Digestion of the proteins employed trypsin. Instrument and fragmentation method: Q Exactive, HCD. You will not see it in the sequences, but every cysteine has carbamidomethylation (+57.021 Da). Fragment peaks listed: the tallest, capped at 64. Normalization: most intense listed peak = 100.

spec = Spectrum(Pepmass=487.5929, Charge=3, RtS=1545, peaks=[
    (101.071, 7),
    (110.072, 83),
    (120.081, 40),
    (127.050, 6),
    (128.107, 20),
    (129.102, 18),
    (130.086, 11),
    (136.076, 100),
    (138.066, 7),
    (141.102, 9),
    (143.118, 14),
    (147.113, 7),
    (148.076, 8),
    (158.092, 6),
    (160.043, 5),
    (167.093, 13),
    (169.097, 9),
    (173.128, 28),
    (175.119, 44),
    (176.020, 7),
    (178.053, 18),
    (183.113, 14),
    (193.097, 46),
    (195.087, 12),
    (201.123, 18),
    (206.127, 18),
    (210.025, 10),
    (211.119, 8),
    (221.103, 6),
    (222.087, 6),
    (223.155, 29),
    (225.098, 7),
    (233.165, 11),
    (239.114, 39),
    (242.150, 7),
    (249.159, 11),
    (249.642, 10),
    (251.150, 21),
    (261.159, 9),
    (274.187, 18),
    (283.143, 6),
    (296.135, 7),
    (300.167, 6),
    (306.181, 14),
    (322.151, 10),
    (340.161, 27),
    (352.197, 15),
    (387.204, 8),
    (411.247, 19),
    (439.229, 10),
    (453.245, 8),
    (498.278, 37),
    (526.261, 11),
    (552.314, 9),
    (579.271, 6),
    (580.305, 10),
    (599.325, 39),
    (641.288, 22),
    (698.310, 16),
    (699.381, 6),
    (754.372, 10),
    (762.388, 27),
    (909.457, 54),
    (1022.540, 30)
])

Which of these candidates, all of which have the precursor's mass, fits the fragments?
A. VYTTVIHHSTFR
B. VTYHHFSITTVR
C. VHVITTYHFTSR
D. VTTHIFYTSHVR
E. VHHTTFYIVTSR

Answer: D

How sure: 0.99
Peak identities:
* 110.072 = immonium H
* 120.081 = immonium F
* 136.076 = immonium Y
* 158.092 = y1-NH3
* 173.128 = a2
* 175.119 = y1
* 183.113 = b2-H2O
* 201.123 = b2
* 206.127 = y3^2
* 211.119 = internal-TH-CO
* 221.103 = internal-TH-H2O
* 223.155 = internal-HI-CO
* 225.098 = internal-SH
* 233.165 = internal-IF-CO
* 239.114 = internal-TH
* 249.642 = y4^2
* 251.150 = internal-HI
* 261.159 = internal-IF
* 274.187 = y2
* 300.167 = y5^2
* 322.151 = internal-TTH-H2O
* 340.161 = internal-TTH
* 352.197 = internal-THI
* 387.204 = y9^3
* 411.247 = y3
* 439.229 = b4
* 453.245 = internal-TTHI
* 498.278 = y4
* 552.314 = b5
* 580.305 = y9^2
* 599.325 = y5
* 699.381 = b6
* 762.388 = y6
* 909.457 = y7
* 1022.540 = y8